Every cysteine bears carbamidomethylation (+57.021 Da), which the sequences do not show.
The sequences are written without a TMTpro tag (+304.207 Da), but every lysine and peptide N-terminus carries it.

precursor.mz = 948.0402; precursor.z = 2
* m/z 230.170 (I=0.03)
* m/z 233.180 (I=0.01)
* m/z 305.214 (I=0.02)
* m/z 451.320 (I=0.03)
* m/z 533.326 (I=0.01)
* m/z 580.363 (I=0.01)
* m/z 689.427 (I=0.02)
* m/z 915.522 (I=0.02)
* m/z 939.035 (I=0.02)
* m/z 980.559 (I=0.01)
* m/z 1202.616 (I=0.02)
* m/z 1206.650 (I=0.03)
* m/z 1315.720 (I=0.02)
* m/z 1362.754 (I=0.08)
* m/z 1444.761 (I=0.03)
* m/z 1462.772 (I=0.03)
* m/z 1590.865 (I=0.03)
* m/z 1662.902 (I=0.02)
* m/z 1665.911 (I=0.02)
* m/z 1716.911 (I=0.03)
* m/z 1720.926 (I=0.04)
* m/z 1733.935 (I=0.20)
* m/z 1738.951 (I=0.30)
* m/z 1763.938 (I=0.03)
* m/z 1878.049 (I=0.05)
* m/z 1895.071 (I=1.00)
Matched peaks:
* 305.214 = cleaved tag
* 451.320 = y1
* 533.326 = b2
* 580.363 = y2
* 689.427 = b3
* 915.522 = b5
* 939.035 = parent-H2O(2+)
* 980.559 = y6
* 1206.650 = y8
* 1315.720 = b9
* 1362.754 = y9
* 1444.761 = b10
* 1895.071 = parent
Putative IDs: {"IDRPEAISEEK": "90%"}
PTMs: only the fixed ones | Elemental formula: C70[13C]14H141N17[15N]4O27 | Calculated monoisotopic mass: 1894.0657 Da | Bond coverage: 5 of 10 | Protein: small monomeric GTPase (SAR1A, A0A9F2MWD1) | Location: 136-146 | Precursor neutral mass: 1894.066 Da | Residues the ladder does not order: I1-D2, P4-E5, A6-E9

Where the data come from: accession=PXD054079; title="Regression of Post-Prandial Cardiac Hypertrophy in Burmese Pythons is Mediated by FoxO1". Material from Python bivittatus was analysed. Sample details: material: heart ventricle tissue; mixed: pooled feeding timepoints (TMT multiplex). The protein sample was treated with trypsin for digestion. Data were collected on Q Exactive HF-X. Processing: isotope clusters collapsed and converted to charge 1; other peaks left as measured.